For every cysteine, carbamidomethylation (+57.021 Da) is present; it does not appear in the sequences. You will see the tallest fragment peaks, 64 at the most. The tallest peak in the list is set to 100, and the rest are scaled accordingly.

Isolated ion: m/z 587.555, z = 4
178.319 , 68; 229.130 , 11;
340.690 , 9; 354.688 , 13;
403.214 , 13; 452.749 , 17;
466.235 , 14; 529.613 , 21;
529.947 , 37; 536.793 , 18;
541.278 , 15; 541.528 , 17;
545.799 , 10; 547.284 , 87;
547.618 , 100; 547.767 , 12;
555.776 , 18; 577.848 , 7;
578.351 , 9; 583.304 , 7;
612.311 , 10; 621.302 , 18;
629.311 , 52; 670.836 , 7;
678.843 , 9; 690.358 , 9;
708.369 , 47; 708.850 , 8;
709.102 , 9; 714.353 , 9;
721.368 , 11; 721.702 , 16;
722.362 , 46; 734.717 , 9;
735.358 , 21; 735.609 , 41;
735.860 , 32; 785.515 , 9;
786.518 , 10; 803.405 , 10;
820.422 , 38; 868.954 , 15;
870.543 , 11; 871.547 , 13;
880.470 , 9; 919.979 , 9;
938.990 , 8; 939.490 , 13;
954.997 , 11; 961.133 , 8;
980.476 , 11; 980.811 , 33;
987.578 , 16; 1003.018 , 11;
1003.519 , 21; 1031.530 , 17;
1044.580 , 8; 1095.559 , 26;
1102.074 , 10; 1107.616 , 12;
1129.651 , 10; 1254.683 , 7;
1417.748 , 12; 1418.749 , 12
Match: EHGVATIPVSVFYQHPPQGQR, secure
Mods: none
Bond coverage: 15 of 20
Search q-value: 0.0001
Precursor neutral mass: 2346.191 Da
Stretches of unproven order: H2-V4, A5-T6, H15-P17
Fragment ions:
178.319 , 68 (unassigned); 229.130 , 11 (unassigned);
340.690 , 9 (unassigned); 354.688 , 13 (b7++);
403.214 , 13 (b8++); 452.749 , 17 (b9++);
466.235 , 14 (z8++); 529.613 , 21 (unassigned);
529.947 , 37 (unassigned); 536.793 , 18 (b11-H2O++);
541.278 , 15 (unassigned); 541.528 , 17 (unassigned);
545.799 , 10 (b11++); 547.284 , 87 (y14+++);
547.618 , 100 (y14+++ isotope); 547.767 , 12 (z9++);
555.776 , 18 (y9++); 577.848 , 7 (unassigned);
578.351 , 9 (unassigned); 583.304 , 7 (precursor-NH3++++);
612.311 , 10 (c6); 621.302 , 18 (z10++);
629.311 , 52 (y10++); 670.836 , 7 (z11++);
678.843 , 9 (y11++); 690.358 , 9 (b7-H2O);
708.369 , 47 (b7); 708.850 , 8 (unassigned);
709.102 , 9 (unassigned); 714.353 , 9 (z12++);
721.368 , 11 (unassigned); 721.702 , 16 (unassigned);
722.362 , 46 (y12++); 734.717 , 9 (z20+++);
735.358 , 21 (unassigned); 735.609 , 41 (unassigned);
735.860 , 32 (unassigned); 785.515 , 9 (unassigned);
786.518 , 10 (unassigned); 803.405 , 10 (z7);
820.422 , 38 (y14++); 868.954 , 15 (z15++);
870.543 , 11 (unassigned); 871.547 , 13 (unassigned);
880.470 , 9 (unassigned); 919.979 , 9 (unassigned);
938.990 , 8 (c17++); 939.490 , 13 (c17++ isotope);
954.997 , 11 (z17++); 961.133 , 8 (unassigned);
980.476 , 11 (unassigned); 980.811 , 33 (unassigned);
987.578 , 16 (unassigned); 1003.018 , 11 (c18++);
1003.519 , 21 (c18++ isotope); 1031.530 , 17 (c19++);
1044.580 , 8 (unassigned); 1095.559 , 26 (c20++);
1102.074 , 10 (unassigned); 1107.616 , 12 (c11);
1129.651 , 10 (unassigned); 1254.683 , 7 (c12);
1417.748 , 12 (c13); 1418.749 , 12 (c13 isotope)

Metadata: The sample: organism: Homo sapiens; method: Orbitrap Fusion Lumos, trypsin digest, EThcD. Digested with trypsin. The spectra were recorded with EThcD fragmentation.